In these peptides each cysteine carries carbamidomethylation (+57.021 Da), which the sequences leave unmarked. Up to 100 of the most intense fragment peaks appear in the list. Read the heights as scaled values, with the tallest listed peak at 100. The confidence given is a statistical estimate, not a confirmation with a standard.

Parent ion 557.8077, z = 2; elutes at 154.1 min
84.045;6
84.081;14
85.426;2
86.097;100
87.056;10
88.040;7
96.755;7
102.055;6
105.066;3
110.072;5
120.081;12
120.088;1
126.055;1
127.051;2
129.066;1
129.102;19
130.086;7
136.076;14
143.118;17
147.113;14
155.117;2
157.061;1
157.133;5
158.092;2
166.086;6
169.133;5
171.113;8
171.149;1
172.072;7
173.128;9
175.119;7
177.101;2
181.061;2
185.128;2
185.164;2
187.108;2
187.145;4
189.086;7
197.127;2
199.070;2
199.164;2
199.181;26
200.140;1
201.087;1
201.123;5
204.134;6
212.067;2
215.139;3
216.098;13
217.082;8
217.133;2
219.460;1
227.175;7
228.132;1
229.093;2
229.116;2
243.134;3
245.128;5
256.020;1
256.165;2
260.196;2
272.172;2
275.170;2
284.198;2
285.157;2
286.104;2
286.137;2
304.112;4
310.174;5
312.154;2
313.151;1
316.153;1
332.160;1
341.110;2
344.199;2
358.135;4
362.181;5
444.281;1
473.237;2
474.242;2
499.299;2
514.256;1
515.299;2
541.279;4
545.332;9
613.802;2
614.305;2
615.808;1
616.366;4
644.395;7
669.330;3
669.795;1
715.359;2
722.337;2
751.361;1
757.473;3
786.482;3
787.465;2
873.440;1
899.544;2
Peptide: NGGELVGEVLK
P(correct): 99%
Mods: none
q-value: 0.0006
Measured neutral mass: 1113.601 Da
Order not shown by the fragments: N1-G2, G7-V9
Matched peaks: 86.097 Imm-L/I; 129.102 y1-H2O; 147.113 y1; 84.081 Imm-K-NH3; 87.056 a1; 545.332 y5; 172.072 b2; 644.395 y6; 130.086 y1-NH3; 102.055 Imm-E; 84.045 Imm-E-H2O; 358.135 b4; 757.473 y7; 286.137 internal-VGE; 260.196 y2; 341.110 b4-NH3; 212.067 b3-NH3; 229.093 b3

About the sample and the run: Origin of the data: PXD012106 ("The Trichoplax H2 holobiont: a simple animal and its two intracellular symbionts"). The sample analysed here came from Trichoplax sp. H2. Experimental condition: material: whole animals. The peptides result from digestion with trypsin. MS/MS on Q Exactive, fragmentation by HCD.